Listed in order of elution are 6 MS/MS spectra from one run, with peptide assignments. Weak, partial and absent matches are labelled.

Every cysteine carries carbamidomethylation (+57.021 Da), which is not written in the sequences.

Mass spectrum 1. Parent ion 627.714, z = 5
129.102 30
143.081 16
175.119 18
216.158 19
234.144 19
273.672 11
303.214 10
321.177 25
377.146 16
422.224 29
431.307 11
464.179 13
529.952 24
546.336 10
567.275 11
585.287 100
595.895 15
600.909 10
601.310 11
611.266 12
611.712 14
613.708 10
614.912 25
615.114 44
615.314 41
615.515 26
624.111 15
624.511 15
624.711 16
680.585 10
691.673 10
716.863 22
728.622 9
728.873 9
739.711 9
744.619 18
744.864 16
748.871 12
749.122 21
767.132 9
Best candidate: AAEKQM[Oxidation]KDKQDEEQRLKEEEEDKKR (90%)
PTMs: oxidation on M6
From protein: Calreticulin (CALR, P27797)
Protein's organism: Homo sapiens
Peaks accounted for:
| m/z | ion |
|---|---|
| 143.081 | b2 |
| 175.119 | y1 |
| 216.158 | y3^2+ |
| 273.672 | y4^2+ |
| 303.214 | y2 |
| 431.307 | y3 |
| 529.952 | y12^3+ |
| 546.336 | y4 |
| 614.912 | parent-CH4SO^5+ |
| 615.114 | parent-CH4SO^5+ 13C |
| 615.314 | parent-CH4SO^5+ 13C2 |
| 615.515 | parent-CH4SO^5+ 13C3 |
| 624.111 | parent-H2O^5+ |
| 739.711 | y17^3+ |

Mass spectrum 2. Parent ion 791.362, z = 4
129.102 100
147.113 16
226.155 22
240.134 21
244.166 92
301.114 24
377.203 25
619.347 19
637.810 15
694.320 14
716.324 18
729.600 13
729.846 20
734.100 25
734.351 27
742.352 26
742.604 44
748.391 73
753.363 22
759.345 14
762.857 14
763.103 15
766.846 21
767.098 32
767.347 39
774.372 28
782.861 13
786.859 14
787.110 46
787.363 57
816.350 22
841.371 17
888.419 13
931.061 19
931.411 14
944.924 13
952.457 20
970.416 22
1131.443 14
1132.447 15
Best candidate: NDWRDAEEN[Deamidated]KKEDKEKEEEEEEKPK (60%); else N[Deamidated]DWRDAEENKKEDKEKEEEEEEKPK (30%)
The site of the modification is ambiguous.
From protein: Caldesmon (CALD1, Q05682)
Protein's organism: Homo sapiens
Peaks accounted for for the first candidate:
| m/z | ion |
|---|---|
| 129.102 | y1-H2O |
| 147.113 | y1 |
| 226.155 | y2-H2O |
| 244.166 | y2 |
| 637.810 | y10^2+ |
| 694.320 | b11^2+ |
| 734.100 | y23^4+ |
| 734.351 | y23^4+ 13C |
| 742.352 | y6-NH3 |
| 762.857 | y24^4+ |
| 763.103 | y24^4+ 13C |
| 786.859 | parent-H2O^4+ |
| 787.110 | parent-NH3^4+ |
| 787.363 | parent-NH3^4+ 13C |
| 816.350 | b13^2+ |
| 888.419 | y7 |
| 931.061 | b22^3+ |
| 944.924 | b15^2+ |
| 952.457 | y15^2+ |
| 1131.443 | b9 |
| 1132.447 | b9 13C |

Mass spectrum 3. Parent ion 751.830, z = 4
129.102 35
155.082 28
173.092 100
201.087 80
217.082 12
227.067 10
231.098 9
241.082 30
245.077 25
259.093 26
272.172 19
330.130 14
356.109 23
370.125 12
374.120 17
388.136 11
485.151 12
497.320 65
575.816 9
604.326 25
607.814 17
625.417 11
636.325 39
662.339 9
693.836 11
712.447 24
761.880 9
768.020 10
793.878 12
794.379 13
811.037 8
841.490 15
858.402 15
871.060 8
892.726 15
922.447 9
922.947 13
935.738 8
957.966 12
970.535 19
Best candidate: AEEDEEEEEAKEAEDGPM[Oxidation]EESKPKPR (99%)
PTMs: oxidation on M18
From protein: Troponin T, cardiac muscle (TNNT2, P45379)
Protein's organism: Homo sapiens
Peaks accounted for:
| m/z | ion |
|---|---|
| 155.082 | int. GP |
| 173.092 | a2 |
| 201.087 | b2 |
| 217.082 | int. ES |
| 227.067 | int. ED-H2O |
| 231.098 | int. EE-CO |
| 241.082 | int. EE-H2O |
| 245.077 | int. ED |
| 259.093 | int. EE |
| 272.172 | y2 |
| 330.130 | b3 |
| 356.109 | int. EED-H2O |
| 370.125 | int. EEE-H2O |
| 374.120 | int. EED |
| 388.136 | int. EEE |
| 497.320 | y4 |
| 575.816 | y10-CH4SO^2+ |
| 604.326 | y11-CH4SO^2+ |
| 607.814 | y10^2+ |
| 625.417 | y5 |
| 636.325 | y11^2+ |
| 693.836 | y12^2+ |
| 712.447 | y6 |
| 761.880 | y14-CH4SO^2+ |
| 768.020 | y20^3+ |
| 793.878 | y14^2+ |
| 794.379 | y14^2+ 13C |
| 811.037 | y21^3+ |
| 841.490 | y7 |
| 858.402 | y15^2+ |
| 922.447 | y16^2+ |
| 922.947 | y16^2+ 13C |
| 957.966 | y17^2+ |
| 970.535 | y8 |

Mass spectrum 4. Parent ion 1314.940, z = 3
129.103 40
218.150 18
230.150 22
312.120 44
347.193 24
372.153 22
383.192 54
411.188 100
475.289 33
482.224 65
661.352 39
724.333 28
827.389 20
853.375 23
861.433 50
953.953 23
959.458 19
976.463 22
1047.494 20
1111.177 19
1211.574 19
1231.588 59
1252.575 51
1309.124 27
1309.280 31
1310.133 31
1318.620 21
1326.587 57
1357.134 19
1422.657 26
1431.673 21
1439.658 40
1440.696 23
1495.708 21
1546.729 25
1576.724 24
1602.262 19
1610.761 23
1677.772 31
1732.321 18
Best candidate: [Gln->pyro-Glu]-QAEVANQETKEDLPAENGETKTEESPASDEAGEKEAK (99%)
PTMs: cyclisation to pyroglutamate on the N-terminus
From protein: Non-histone chromosomal protein HMG-14 (HMGN1, P05114)
Protein's organism: Homo sapiens
Peaks accounted for:
| m/z | ion |
|---|---|
| 129.103 | y1-H2O |
| 218.150 | y2 |
| 230.150 | int. TK |
| 312.120 | b3 |
| 347.193 | y3 |
| 372.153 | int. NQE |
| 383.192 | a4 |
| 411.188 | b4 |
| 475.289 | y4 |
| 482.224 | b5 |
| 661.352 | y6 |
| 724.333 | b7 |
| 853.375 | b8 |
| 861.433 | y8 |
| 953.953 | y18^2+ |
| 976.463 | y9 |
| 1211.574 | b11 |
| 1231.588 | y12 |
| 1252.575 | y24^2+ |
| 1309.124 | y25^2+ |
| 1309.280 | parent-NH3^3+ |
| 1318.620 | y13 |
| 1326.587 | b12 |
| 1422.657 | b13-NH3 |
| 1431.673 | b27-H2O^2+ |
| 1439.658 | b13 |
| 1576.724 | y15 |
| 1677.772 | y16 |

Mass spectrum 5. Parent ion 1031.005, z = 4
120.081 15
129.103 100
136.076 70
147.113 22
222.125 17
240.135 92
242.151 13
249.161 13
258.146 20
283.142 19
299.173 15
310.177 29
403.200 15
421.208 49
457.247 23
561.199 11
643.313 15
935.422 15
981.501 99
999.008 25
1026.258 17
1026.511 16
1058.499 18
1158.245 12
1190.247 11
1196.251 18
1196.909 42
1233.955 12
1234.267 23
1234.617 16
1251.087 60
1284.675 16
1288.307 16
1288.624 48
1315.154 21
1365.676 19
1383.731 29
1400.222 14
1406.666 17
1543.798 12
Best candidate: EKYIDQEELNKTKPIWTRNPDDITQEEYGEFYK picked at isotope +1 (75%); else EKYIDQEELN[Deamidated]KTKPIWTRNPDDITQEEYGEFYK (10%); else EKYIDQ[Deamidated]EELNKTKPIWTRNPDDITQEEYGEFYK (5%)
From protein: Heat shock protein HSP 90-beta (HSP90AB1, P08238)
Protein's organism: Homo sapiens
Peaks accounted for for the first candidate:
| m/z | ion |
|---|---|
| 120.081 | immonium F |
| 129.103 | y1-H2O |
| 136.076 | immonium Y |
| 147.113 | y1 |
| 240.135 | b2-H2O |
| 258.146 | b2 |
| 310.177 | y2 |
| 403.200 | b3-H2O |
| 421.208 | b3 |
| 457.247 | y3 |
| 643.313 | y5 |
| 935.422 | y7 |
| 1026.258 | parent-H2O^4+ |
| 1026.511 | parent-NH3^4+ |
| 1196.251 | y29^3+ |
| 1233.955 | y30^3+ |
| 1251.087 | y20^2+ |
| 1288.307 | y31^3+ |
| 1315.154 | y21^2+ |
| 1365.676 | y22^2+ |
| 1406.666 | y11 |

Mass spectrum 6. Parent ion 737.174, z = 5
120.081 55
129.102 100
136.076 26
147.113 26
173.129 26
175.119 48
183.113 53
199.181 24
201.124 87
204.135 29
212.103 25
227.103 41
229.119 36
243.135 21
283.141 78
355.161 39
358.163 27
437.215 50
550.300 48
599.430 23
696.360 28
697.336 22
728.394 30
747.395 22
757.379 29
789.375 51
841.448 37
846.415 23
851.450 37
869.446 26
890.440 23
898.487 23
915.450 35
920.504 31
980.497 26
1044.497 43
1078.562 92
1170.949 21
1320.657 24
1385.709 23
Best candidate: EVEFDASKIKIEFTPEQIEEFKEAFM[Oxidation]LFDR (90%)
PTMs: oxidation on M26
From protein: Myosin light chain 3 (MYL3, P08590)
Protein's organism: Homo sapiens
Peaks accounted for:
| m/z | ion |
|---|---|
| 120.081 | immonium F |
| 175.119 | y1 |
| 201.124 | a2 |
| 229.119 | b2 |
| 355.161 | int. PEQ |
| 358.163 | b3 |
| 437.215 | y3 |
| 550.300 | y4 |
| 697.336 | y5 |
| 789.375 | y12^2+ |
| 915.450 | y7 |

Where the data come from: organism=Homo sapiens. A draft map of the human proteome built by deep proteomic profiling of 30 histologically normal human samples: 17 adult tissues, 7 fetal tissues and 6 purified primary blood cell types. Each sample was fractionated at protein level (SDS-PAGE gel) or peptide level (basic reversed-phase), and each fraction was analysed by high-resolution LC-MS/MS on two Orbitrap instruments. Recorded for this sample: clinical group: histologically normal; time: fetal; material: heart; extract: basic reversed-phase peptide fractionation; method: basic reversed-phase fractionation, LTQ Orbitrap Elite; fraction: 20. Cleavage enzyme: trypsin. Fragmentation technique: HCD.